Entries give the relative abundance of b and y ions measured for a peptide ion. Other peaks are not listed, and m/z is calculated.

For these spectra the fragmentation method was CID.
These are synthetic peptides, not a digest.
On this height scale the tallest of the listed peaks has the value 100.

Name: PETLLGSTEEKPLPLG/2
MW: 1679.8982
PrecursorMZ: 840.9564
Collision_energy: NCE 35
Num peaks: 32
286.176 30 y(3)
328.150 13 b(3)
399.260 1 y(4)
441.234 11 b(4)
441.750 2 y(8)²⁺
492.274 1 y(9)²⁺
496.313 14 y(5)
554.318 22 b(5)
593.304 8 b(11)²⁺
611.340 7 b(6)
620.843 1 y(12)²⁺
624.408 25 y(6)
641.830 2 b(12)²⁺
677.385 1 y(13)²⁺
698.372 12 b(7)
727.909 3 y(14)²⁺
746.898 9 b(14)²⁺
753.451 28 y(7)
799.420 5 b(8)
803.440 41 b(15)²⁺
882.493 22 y(8)
928.462 10 b(9)
983.541 25 y(9)
1057.505 20 b(10)
1070.573 28 y(10)
1127.594 100 y(11)
1185.600 26 b(11)
1240.678 26 y(12)
1282.652 2 b(12)
1353.762 9 y(13)
1395.737 90 b(13)
1454.810 7 y(14)

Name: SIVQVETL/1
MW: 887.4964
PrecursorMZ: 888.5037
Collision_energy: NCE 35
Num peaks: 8
300.192 3 b(3)
428.250 13 b(4)
461.261 3 y(4)
527.319 50 b(5)
589.319 21 y(5)
656.361 68 b(6)
688.388 18 y(6)
757.409 100 b(7)

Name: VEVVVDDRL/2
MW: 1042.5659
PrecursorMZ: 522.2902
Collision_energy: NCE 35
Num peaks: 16
229.118 74 b(2)
288.203 12 y(2)
328.187 56 b(3)
403.230 40 y(3)
408.235 15 y(7)²⁺
427.255 53 b(4)
456.743 32 b(8)²⁺
472.756 4 y(8)²⁺
526.324 3 b(5)
617.325 98 y(5)
641.350 7 b(6)
716.394 82 y(6)
756.377 1 b(7)
815.462 100 y(7)
912.479 6 b(8)
944.505 3 y(8)

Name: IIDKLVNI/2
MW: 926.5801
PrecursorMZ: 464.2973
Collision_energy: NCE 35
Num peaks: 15
227.175 30 b(2)
246.145 19 y(2)
342.202 4 b(3)
345.213 3 y(3)
351.213 2 y(6)²⁺
398.750 33 b(7)²⁺
407.755 23 y(7)²⁺
458.297 4 y(4)
470.297 2 b(4)
583.381 4 b(5)
586.392 4 y(5)
682.450 32 b(6)
701.419 100 y(6)
796.493 20 b(7)
814.503 9 y(7)

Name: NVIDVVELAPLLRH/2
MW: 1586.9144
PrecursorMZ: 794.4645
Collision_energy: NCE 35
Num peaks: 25
312.178 5 y(2)
327.203 3 b(3)
425.262 5 y(3)
442.230 8 b(4)
524.319 5 y(9)²⁺
538.346 2 y(4)
541.298 11 b(5)
573.853 3 y(10)²⁺
631.367 3 y(11)²⁺
635.399 100 y(5)
640.366 8 b(6)
687.909 21 y(12)²⁺
706.436 62 y(6)
737.443 2 y(13)²⁺
769.409 11 b(7)
819.520 31 y(7)
882.493 13 b(8)
948.562 46 y(8)
953.530 23 b(9)
1047.631 41 y(9)
1146.699 10 y(10)
1261.726 15 y(11)
1276.751 2 b(12)
1374.810 5 y(12)
1432.852 11 b(13)

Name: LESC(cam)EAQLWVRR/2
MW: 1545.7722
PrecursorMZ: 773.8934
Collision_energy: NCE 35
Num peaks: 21
243.134 2 b(2)
330.166 1 b(3)
331.220 1 y(2)
430.288 2 y(3)
464.777 17 y(7)²⁺
490.197 1 b(4)
529.299 3 y(8)²⁺
609.314 4 y(9)²⁺
616.368 4 y(4)
619.239 2 b(5)
652.830 100 y(10)²⁺
690.276 2 b(6)
717.351 3 y(11)²⁺
729.452 7 y(5)
818.335 2 b(7)
857.510 1 y(6)
928.548 4 y(7)
931.419 2 b(8)
1117.498 1 b(9)
1216.567 1 b(10)
1372.668 12 b(11)